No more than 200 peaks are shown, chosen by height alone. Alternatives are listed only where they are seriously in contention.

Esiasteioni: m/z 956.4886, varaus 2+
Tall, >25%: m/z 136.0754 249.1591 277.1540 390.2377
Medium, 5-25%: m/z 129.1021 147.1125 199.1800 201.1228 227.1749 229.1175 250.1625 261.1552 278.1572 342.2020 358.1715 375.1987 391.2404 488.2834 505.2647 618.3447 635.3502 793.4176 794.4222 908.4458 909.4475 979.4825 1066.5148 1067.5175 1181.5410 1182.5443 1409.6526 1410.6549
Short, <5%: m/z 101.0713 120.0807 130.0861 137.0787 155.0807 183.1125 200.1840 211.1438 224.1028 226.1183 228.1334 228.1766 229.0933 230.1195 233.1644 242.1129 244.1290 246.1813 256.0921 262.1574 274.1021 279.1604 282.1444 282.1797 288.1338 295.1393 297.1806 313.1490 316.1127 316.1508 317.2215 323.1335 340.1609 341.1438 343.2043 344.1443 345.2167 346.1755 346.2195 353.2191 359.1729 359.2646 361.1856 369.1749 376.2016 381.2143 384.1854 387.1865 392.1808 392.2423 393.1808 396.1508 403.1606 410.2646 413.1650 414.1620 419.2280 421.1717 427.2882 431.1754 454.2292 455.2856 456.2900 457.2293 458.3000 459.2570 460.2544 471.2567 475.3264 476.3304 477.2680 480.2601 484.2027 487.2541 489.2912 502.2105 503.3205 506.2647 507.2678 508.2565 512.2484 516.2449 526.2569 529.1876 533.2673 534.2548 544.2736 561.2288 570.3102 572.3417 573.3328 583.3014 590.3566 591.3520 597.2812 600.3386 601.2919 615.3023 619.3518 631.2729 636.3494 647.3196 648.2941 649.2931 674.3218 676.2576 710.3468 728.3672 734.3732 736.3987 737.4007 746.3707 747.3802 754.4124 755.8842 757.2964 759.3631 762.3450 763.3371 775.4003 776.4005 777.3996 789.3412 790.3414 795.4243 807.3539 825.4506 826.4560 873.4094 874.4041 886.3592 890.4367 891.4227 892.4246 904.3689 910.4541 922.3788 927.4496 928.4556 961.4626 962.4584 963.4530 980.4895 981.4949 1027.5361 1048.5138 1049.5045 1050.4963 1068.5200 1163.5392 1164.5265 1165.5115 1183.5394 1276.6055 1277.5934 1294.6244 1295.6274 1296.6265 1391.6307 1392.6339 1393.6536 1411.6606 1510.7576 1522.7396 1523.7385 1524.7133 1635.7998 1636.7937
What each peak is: 120.0807 -> imm. F, 129.1021 -> y1-18, 130.0861 -> y1-17, 136.0754 -> imm. Y, 137.0787 -> imm. Y iso1, 147.1125 -> y1, 199.1800 -> internal LI-28, 200.1840 -> internal LI-28 iso1, 201.1228 -> internal ID-28, 227.1749 -> internal LI, 228.1334 -> internal LN, 228.1766 -> internal LI iso1, 229.0933 -> internal NN, 229.1175 -> internal ID, 230.1195 -> internal ID iso1, 244.1290 -> y2-17, 249.1591 -> a2, 250.1625 -> a2 iso1, 256.0921 -> internal DSA-18, 261.1552 -> y2, 262.1574 -> y2 iso1, 274.1021 -> internal DSA, 277.1540 -> b2, 278.1572 -> b2 iso1, 279.1604 -> b2 iso2, 316.1508 -> internal LDS, 342.2020 -> internal LID, 343.2043 -> internal LID iso1, 344.1443 -> internal DLD, 358.1715 -> y3-17, 359.1729 -> y3-17 iso1, 375.1987 -> y3, 376.2016 -> y3 iso1, 387.1865 -> internal LDSA, 390.2377 -> b3, 391.2404 -> b3 iso1, 392.2423 -> b3 iso2, 419.2280 -> internal GTFL, 421.1717 -> internal N[Deamidated]GTF, 431.1754 -> internal DLDS, 455.2856 -> internal LIDL, 456.2900 -> internal LIDL iso1, 457.2293 -> internal IDLD, 471.2567 -> y4-17, 475.3264 -> a4, 476.3304 -> a4 iso1, 488.2834 -> y4, 489.2912 -> y4 iso1, 503.3205 -> b4, 505.2647 -> internal YLID, 506.2647 -> internal YLID iso1, 507.2678 -> internal YLID iso2, 590.3566 -> a5, 600.3386 -> b5-18, 618.3447 -> b5, 619.3518 -> b5 iso1, 635.3502 -> y5, 636.3494 -> y5 iso1, 736.3987 -> y6, 737.4007 -> y6 iso1, 793.4176 -> y7, 794.4222 -> y7 iso1, 795.4243 -> y7 iso2, 890.4367 -> y8-18, 891.4227 -> y8-17, 892.4246 -> y8-17 iso1, 908.4458 -> y8, 909.4475 -> y8 iso1, 910.4541 -> y8 iso2, 962.4584 -> y9-17, 979.4825 -> y9, 980.4895 -> y9 iso1, 981.4949 -> y9 iso2, 1066.5148 -> y10, 1067.5175 -> y10 iso1, 1068.5200 -> y10 iso2, 1163.5392 -> y11-18, 1181.5410 -> y11, 1182.5443 -> y11 iso1, 1183.5394 -> y11 iso2, 1276.6055 -> y12-18, 1277.5934 -> y12-17, 1294.6244 -> y12, 1295.6274 -> y12 iso1, 1296.6265 -> y12 iso2, 1391.6307 -> y13-18, 1392.6339 -> y13-17, 1409.6526 -> y13, 1410.6549 -> y13 iso1, 1411.6606 -> y13 iso2, 1522.7396 -> y14, 1523.7385 -> y14 iso1
Match: LYLIDLDSAN[Deamidated]GTFLNNK
Assignment confidence: 0.99
Modified residues: deamidation on N10
Chemical formula: C86H134N20O29
Monoisotopic mass: 1910.9626 Da
Mass error: +0.0 ppm
Cleavages seen: 15 of 16
Protein's organism: Drosophila melanogaster
Observed mass: 1910.963 Da
Order not shown by the fragments: L1-Y2

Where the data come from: The biological material was derived from Drosophila melanogaster. The digestion used trypsin. These are HCD spectra acquired on Q Exactive.